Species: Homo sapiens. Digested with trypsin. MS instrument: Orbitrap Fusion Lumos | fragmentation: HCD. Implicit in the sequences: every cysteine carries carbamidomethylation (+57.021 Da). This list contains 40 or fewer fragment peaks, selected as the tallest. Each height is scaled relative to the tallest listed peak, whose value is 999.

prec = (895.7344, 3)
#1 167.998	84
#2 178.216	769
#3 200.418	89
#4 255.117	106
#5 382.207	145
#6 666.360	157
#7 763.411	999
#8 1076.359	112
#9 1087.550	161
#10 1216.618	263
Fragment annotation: 666.360 = b6, 763.411 = b7, 382.207 = b7(2+)
Proposed peptides:
- IHTGEKPYECDECGK(+114.04)AFITCR (confidence 0.60)
Observed mass: 2684.181 Da